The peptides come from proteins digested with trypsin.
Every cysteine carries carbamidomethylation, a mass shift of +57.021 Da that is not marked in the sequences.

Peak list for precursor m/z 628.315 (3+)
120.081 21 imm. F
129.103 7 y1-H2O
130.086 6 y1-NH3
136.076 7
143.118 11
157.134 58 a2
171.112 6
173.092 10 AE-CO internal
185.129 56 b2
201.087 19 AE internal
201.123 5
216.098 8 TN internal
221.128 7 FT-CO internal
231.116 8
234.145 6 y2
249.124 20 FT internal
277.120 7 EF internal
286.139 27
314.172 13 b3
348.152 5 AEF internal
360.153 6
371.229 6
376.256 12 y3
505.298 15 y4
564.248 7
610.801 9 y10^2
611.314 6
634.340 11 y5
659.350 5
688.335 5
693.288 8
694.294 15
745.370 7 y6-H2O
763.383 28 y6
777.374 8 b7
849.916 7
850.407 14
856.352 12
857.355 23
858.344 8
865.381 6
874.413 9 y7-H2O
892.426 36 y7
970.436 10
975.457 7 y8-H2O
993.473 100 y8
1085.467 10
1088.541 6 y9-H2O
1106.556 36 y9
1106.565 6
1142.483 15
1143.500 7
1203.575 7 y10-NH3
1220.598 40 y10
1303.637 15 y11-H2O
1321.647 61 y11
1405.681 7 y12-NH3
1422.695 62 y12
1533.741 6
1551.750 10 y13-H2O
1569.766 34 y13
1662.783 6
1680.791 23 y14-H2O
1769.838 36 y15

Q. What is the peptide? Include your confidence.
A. IAEFTTNLTEEEEK(me)SK [0.90]

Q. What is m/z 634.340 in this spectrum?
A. m/z 634.340 is labelled y5, which refers to the last 5 residues (EEKSK), charge 1+.

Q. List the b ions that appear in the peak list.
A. b2, b3 and b7.

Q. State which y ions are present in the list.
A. y2, y3, y4, y5, y6, y7, y8, y9, y10, y11, y12, y13 and y15.